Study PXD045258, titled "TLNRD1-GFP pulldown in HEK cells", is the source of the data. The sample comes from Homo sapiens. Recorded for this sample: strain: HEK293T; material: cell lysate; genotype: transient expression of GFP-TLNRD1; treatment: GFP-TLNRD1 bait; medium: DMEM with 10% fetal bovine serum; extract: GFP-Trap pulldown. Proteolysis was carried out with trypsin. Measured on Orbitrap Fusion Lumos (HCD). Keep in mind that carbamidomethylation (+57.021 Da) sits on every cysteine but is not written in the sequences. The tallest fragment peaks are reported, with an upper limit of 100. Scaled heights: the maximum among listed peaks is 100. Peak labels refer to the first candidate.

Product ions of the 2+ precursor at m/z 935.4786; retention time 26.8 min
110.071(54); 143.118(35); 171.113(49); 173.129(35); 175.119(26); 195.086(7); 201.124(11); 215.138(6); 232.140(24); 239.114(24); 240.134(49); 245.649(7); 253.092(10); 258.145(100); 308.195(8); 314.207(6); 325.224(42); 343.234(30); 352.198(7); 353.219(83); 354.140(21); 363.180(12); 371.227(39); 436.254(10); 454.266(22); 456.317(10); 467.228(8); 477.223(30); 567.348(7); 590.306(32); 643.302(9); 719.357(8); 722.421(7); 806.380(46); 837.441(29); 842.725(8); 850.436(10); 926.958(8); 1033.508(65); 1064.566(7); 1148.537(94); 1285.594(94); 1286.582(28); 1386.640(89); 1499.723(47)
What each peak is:
* 110.071 = Imm-H
* 143.118 = a2
* 171.113 = b2
* 173.129 = int. LS-CO
* 175.119 = y1
* 201.124 = int. LS
* 215.138 = int. LT
* 232.140 = y2
* 239.114 = int. TH
* 240.134 = b3-H2O
* 253.092 = int. HD
* 258.145 = b3
* 314.207 = int. LSI
* 343.234 = a4
* 352.198 = int. LTH
* 353.219 = b4-H2O
* 354.140 = int. THD
* 363.180 = y3
* 371.227 = b4
* 467.228 = int. LTHD
* 477.223 = y4
* 567.348 = b6-H2O
* 590.306 = y5
* 643.302 = y11++
* 719.357 = y6
* 722.421 = b7
* 806.380 = y7
* 837.441 = b8
* 926.958 = p-NH3++
* 1033.508 = y9
* 1064.566 = b10
* 1148.537 = y10
* 1285.594 = y11
* 1386.640 = y12
* 1499.723 = y13
Possible peptides:
  GLSILTHDVQSQ[Deamidated]LNMGR (confidence 98%)
Modified residues: deamidation on Q12 | Elemental formula: C78H132N24O27S | Monoisotopic mass: 1868.9414 Da | Mass error: +0.6 ppm | Share of listed intensity explained: 89% | Bond coverage: 14 of 16 | Protein match: Talin rod domain-containing protein 1 (TLNRD1, Q9H1K6) | Protein positions: 88-104 | Species: Homo sapiens | Precursor neutral mass: 1868.943 Da | Residues whose order the peaks leave open: G1-L2, V9-Q10